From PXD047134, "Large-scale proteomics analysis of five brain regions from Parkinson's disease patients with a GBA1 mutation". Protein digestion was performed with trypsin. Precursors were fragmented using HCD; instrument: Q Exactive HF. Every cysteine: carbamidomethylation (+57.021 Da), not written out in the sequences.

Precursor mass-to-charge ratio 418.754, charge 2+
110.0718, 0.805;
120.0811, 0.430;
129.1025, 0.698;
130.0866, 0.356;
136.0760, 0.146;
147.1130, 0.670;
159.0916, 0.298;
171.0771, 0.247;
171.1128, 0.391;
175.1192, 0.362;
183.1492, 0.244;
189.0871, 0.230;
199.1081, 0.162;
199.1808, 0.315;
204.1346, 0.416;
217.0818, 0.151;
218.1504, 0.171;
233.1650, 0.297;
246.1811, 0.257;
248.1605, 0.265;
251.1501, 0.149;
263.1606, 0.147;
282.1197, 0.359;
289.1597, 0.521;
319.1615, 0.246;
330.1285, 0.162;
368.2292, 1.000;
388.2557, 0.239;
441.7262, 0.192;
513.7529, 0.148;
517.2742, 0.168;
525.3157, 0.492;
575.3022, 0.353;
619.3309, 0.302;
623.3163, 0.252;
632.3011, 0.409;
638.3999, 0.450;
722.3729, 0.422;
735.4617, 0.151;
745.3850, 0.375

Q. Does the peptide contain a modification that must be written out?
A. No modifications to list.

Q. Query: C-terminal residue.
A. K, that is, lysine.

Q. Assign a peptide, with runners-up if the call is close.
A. {"TPLHVAAK": "very strong"}

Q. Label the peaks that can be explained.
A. 110.07 = immonium H, 129.10 = y1-H2O, 130.09 = y1-NH3, 147.11 = y1, 171.11 = a2, 199.11 = b2, 218.15 = y2, 263.16 = y5²⁺, 368.23 = y7²⁺, 388.26 = y4, 525.32 = y5, 638.40 = y6